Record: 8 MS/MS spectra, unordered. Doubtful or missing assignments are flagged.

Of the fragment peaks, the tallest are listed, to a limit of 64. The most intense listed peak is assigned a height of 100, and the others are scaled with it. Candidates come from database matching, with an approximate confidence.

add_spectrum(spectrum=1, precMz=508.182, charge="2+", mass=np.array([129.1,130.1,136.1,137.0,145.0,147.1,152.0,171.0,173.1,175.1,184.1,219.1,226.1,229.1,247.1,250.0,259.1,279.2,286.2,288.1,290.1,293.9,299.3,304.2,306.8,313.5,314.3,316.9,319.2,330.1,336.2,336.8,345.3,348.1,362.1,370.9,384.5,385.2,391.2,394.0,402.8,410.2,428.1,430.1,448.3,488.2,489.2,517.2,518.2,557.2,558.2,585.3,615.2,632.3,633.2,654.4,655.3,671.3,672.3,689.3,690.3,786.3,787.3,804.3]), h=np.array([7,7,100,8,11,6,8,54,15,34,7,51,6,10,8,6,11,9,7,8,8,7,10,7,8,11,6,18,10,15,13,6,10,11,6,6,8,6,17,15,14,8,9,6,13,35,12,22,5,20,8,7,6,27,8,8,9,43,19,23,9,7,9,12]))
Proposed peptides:
1. DMNS(ph)PTDR, probability 0.99
Modified residues: phosphorylation on S4 | Elemental formula: C35H59N12O19PS | Calculated mass: 1014.3478 Da | Observed mass: 1014.349 Da | Residues whose order the peaks leave open: D1-M2
Fragment annotation:
y1	175.1
a2	219.1
b2-H2O	229.1
b2	247.1
y2	290.1
y6^2	385.2
y3	391.2
b4-H3PO4	430.1
y4	488.2
y4 isotope	489.2
y5-H3PO4	557.2
y5-H3PO4 isotope	558.2
y5	655.3
y6-H3PO4	671.3
y6-H3PO4 isotope	672.3

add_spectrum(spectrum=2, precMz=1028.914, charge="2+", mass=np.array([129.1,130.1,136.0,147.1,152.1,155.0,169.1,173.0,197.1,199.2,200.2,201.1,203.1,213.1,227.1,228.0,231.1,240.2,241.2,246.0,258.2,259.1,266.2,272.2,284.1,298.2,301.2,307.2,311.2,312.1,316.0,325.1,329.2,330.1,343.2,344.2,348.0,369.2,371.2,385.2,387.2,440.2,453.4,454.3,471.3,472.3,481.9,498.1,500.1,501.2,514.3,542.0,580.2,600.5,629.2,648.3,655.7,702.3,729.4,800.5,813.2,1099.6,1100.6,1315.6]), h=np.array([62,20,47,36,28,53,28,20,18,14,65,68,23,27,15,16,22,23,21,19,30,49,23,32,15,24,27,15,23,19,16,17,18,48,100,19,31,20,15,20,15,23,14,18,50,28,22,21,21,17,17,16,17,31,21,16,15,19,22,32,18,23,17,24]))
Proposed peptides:
1. GAAEEADSEDS(ph)DAEEKPVK, probability 0.80
2. GAAEEADS(ph)EDSDAEEKPVK, probability 0.15
Same sequence; the site is what is uncertain.
Observed mass: 2055.813 Da
Fragment annotation (best match):
b2	129.1
y1	147.1
b3	200.2
a4	301.2
b4-H2O	311.2
b4	329.2
y3	343.2
b5-H2O	440.2
y4-H2O	453.4
y4-NH3	454.3
y4	471.3
y9^2	542.0
y5	600.5
y6	729.4
y7	800.5
y10-H3PO4	1099.6
y10-H3PO4 isotope	1100.6
y12-H3PO4	1315.6

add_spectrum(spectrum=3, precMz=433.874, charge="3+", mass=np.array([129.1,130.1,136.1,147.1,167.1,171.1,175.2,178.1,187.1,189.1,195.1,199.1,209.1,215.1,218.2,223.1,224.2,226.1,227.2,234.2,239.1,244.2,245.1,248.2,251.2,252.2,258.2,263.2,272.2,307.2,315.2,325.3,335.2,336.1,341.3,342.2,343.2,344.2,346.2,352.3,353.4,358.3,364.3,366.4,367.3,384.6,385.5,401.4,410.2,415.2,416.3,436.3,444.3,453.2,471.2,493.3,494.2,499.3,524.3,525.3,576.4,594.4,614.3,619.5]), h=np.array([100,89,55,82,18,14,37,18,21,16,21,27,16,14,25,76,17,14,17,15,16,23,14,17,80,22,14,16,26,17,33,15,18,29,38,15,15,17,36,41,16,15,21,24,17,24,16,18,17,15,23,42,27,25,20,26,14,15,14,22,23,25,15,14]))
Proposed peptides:
1. HLLETHSS(ph)PAK, probability 0.80
2. HLLETHS(ph)SPAK, probability 0.15
Same sequence; the site is what is uncertain.
Observed mass: 1298.600 Da
Fragment annotation (best match):
y1-H2O	129.1
y1	147.1
y2	218.2
a2	223.1
b2	251.2
y3	315.2
b3-H2O	346.2
b3	364.3
b6^2	366.4
b8-H3PO4^2	444.3
b4 or b8^2	493.3
y9^2	525.3
b5	594.4

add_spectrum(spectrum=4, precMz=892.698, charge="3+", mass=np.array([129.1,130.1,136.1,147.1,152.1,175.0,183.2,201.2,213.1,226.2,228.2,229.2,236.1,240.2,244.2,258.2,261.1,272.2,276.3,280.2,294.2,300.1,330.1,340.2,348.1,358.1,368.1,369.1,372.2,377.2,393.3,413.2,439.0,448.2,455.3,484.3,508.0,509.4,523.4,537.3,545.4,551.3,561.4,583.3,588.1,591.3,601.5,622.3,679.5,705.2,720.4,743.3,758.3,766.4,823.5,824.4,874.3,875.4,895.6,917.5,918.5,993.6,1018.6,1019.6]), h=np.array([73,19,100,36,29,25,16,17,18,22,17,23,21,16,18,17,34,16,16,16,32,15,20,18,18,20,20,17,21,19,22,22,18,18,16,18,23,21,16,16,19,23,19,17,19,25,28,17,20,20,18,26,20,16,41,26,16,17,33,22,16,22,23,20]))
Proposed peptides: unknown
Observed mass: 2675.072 Da

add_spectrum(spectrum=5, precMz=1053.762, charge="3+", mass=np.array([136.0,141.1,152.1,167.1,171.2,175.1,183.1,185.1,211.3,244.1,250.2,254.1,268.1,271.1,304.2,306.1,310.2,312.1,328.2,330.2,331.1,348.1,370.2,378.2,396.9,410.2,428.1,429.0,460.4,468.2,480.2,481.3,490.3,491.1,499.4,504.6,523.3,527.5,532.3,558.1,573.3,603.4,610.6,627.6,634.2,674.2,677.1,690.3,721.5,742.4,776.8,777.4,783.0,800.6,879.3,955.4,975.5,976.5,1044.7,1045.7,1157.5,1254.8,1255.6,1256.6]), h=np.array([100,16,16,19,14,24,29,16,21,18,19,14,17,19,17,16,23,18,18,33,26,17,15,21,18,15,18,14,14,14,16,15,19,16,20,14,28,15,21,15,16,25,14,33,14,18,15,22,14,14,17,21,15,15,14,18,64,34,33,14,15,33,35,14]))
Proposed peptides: no peptide assigned
Observed mass: 3158.264 Da

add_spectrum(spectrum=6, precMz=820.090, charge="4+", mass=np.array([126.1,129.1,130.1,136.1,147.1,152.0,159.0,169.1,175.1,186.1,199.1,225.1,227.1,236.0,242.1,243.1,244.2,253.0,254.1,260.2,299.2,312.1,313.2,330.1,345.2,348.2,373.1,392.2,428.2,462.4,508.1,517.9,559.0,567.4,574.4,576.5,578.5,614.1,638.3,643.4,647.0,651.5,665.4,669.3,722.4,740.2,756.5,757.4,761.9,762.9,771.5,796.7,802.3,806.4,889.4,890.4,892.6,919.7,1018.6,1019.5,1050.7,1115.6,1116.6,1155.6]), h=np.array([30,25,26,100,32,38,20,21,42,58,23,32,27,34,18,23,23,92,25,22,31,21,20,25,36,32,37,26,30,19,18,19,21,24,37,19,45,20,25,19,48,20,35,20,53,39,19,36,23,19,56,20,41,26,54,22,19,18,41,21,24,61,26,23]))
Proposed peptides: unassigned
Observed mass: 3276.331 Da

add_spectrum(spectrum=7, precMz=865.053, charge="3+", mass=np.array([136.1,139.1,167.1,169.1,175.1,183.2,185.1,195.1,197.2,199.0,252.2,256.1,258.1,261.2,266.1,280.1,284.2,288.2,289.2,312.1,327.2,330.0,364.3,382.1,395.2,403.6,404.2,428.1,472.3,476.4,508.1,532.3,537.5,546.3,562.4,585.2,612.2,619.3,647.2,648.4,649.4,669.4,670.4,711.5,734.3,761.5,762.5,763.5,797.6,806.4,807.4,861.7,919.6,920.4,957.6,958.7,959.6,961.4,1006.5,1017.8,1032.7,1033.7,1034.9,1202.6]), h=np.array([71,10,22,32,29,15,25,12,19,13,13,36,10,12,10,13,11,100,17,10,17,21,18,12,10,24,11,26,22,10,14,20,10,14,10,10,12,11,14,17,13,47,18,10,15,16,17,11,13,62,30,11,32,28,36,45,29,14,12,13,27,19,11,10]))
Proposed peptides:
1. VPS(ph)PLT(ph)DEEGDFILIHHEDLR selected as M+1, probability 0.99
Modified residues: phosphorylation on S3 and phosphorylation on T6 | Elemental formula: C108H168N28O42P2 | Calculated mass: 2591.1346 Da | Observed mass: 2592.137 Da (M+1 peak) | Residues whose order the peaks leave open: V1-P2, P4-E8, E9-D11, F12-I13, E18-D19
Fragment annotation:
a2	169.1
y1	175.1
b2	197.2
b3-H3PO4	266.1
y2	288.2
b3	364.3
b5-H3PO4	476.4
y4	532.3
a5	546.3
y10^2	647.2
y5	669.4
y5 isotope	670.4
y13^2	797.6
y6	806.4
y6 isotope	807.4
y7	919.6
y17-H3PO4^2	1017.8
y8	1032.7
y8 isotope	1033.7
b11-H3PO4	1202.6

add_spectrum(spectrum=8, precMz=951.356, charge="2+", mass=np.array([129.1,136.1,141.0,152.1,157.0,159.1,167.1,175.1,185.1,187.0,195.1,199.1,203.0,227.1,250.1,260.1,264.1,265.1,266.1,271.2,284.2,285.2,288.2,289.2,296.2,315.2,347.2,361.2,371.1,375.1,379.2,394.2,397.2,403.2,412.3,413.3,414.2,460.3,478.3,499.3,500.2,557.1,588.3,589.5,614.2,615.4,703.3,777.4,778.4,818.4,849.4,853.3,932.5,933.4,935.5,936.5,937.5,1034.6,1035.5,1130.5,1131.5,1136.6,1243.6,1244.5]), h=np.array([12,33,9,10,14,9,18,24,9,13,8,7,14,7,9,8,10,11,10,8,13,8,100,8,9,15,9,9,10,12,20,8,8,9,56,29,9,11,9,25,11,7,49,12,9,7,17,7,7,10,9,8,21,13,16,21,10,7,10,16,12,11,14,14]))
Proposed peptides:
1. ADSDGDLS(ph)ENDDGAGDLR, probability 0.85
2. ADS(ph)DGDLSENDDGAGDLR, probability 0.10
Same sequence; the site is what is uncertain.
Modified residues: phosphorylation on S8 | Elemental formula: C69H109N22O39P | Calculated mass: 1900.6960 Da | Observed mass: 1900.697 Da | Residues whose order the peaks leave open: A1-D2, S3-E9, G13-A14
Fragment annotation (best match):
y1-H2O	157.0
a2	159.1
y1	175.1
b2	187.0
y2-NH3	271.2
y2	288.2
a4	361.2
b4-H2O	371.1
y3	403.2
y4	460.3
y6	588.3
y6 isotope	589.5
y7	703.3
y8	818.4
y9	932.5
y9 isotope	933.4
y11-H3PO4	1130.5
y11-H3PO4 isotope	1131.5
y12-H3PO4	1243.6
y12-H3PO4 isotope	1244.5

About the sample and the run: Species of origin: Mus musculus. Source instrument: Orbitrap Fusion Lumos. Fragment masses are of low resolution, good to about 0.5 m/z.